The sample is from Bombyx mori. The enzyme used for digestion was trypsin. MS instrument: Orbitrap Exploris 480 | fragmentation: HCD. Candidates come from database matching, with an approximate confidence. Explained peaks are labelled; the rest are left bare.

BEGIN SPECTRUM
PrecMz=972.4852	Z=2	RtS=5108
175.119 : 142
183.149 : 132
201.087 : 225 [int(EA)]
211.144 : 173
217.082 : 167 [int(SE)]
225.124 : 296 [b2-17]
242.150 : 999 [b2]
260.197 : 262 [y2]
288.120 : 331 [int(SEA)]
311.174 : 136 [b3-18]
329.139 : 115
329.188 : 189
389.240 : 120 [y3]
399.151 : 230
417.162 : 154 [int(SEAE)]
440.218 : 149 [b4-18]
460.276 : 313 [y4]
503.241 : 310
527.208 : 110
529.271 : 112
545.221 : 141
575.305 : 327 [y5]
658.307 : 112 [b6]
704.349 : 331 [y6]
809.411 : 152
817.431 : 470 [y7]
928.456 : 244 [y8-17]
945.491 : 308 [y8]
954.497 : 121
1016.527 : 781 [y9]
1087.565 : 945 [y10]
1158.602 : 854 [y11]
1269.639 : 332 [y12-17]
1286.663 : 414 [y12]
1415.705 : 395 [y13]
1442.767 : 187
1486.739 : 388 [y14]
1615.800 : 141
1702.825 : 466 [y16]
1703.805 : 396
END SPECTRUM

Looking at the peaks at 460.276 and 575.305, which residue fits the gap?
Gap of 115.029 observed, consistent with residue mass 115.027 for aspartate (D).

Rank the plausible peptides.
LQSEAEQAAAQLEDAELK
Match confidence: almost certain, 99%
Also possible: none found

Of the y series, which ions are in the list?
y2, y3, y4, y5, y6, y7, y8, y9, y10, y11, y12, y13, y14 and y16.

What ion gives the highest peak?
The signal at m/z 242.150 corresponds to b2, namely the first 2 residues (LQ), charge 1+.